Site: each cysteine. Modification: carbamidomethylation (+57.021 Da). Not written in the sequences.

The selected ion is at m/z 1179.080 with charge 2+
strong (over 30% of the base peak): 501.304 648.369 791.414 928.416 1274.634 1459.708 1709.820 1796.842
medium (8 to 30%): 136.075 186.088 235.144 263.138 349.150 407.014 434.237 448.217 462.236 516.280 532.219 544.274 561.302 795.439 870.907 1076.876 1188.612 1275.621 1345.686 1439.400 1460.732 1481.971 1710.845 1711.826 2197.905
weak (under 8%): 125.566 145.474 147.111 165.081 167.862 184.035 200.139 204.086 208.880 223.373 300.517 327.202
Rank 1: VYANISSYNASTYQFFPSGIK
Estimated probability: 0.99
Modified residues: none
Elemental formula: C110H157N25O33
Share of listed intensity explained: 56%
Bonds covered: 11 of 20
Measured neutral mass: 2356.145 Da
Residues the ladder does not order: V1-Y2, A3-N4, S7-Y8, S11-Q14, P17-I20
Fragment ions: imm. Y 136.08; y1 147.11; internal AN 186.09; a2 235.14; b2 263.14; internal YAN 349.15; b4 448.22; internal YANI 462.24; y5 501.30; b5-NH3 544.27; b5 561.30; y6 648.37; y7 795.44; y11 1274.63; y12 1345.69; y13 1459.71; y15 1709.82; y16 1796.84

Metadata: Sample species: Homo sapiens. Proteins were proteolysed with trypsin. For these spectra the fragmentation method was HCD.